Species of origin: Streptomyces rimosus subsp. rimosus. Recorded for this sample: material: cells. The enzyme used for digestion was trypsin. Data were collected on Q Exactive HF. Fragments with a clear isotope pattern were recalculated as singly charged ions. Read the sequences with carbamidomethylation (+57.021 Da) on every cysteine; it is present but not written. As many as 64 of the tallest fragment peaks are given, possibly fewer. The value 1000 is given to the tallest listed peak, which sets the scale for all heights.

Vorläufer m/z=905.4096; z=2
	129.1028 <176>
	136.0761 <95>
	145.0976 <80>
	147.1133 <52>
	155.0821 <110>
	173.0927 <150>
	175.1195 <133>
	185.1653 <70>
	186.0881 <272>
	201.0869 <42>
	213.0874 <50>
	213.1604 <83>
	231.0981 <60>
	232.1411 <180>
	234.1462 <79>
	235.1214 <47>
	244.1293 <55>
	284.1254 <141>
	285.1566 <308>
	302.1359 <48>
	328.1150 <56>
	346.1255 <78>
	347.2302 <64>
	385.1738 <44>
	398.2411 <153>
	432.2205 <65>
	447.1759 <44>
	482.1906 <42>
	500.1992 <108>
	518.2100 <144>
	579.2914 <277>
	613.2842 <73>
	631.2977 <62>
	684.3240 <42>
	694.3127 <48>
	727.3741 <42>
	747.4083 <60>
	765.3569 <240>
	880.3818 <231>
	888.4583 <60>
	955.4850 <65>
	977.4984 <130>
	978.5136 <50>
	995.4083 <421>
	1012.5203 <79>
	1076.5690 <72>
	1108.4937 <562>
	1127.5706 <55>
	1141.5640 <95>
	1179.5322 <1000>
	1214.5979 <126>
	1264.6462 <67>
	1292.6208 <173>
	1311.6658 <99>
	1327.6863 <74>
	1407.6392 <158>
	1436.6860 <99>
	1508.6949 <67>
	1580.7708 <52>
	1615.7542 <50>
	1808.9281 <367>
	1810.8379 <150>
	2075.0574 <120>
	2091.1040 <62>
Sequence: ATETDIALDDADFAEGR
Probability: 99%
Bond coverage: 14 of 16
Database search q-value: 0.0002
Source protein: Haloacetate dehalogenase H-1 (dehH1, A0ABY3YU56)
Protein positions: 212-228
Species: Streptomyces rimosus
Observed mass: 1808.805 Da
Residues the ladder does not order: A1-T2, A14-E15
Assigned peaks: y11+ = 1179.5322, y10+ = 1108.4937, y9+ = 995.4083, y5+ = 579.2914, y7+ = 765.3569, y8+ = 880.3818, y2+ = 232.1411, y12+ = 1292.6208, y13+ = 1407.6392, b2+ = 173.0927, b5+ = 518.2100, b3-H2O+ = 284.1254, y1+ = 175.1195, b2-H2O+ = 155.0821, b5-H2O+ = 500.1992, a2+ = 145.0976, internal-ETD = 346.1255, b6-H2O+ = 613.2842, y14+ = 1508.6949, y4+ = 432.2205, b6+ = 631.2977, internal-TE = 231.0981, internal-ETD-H2O = 328.1150, internal-TE-H2O = 213.0874, b3+ = 302.1359, y6+ = 694.3127, b4-H2O+ = 385.1738, internal-TETD = 447.1759, b7-H2O+ = 684.3240, internal-AE = 201.0869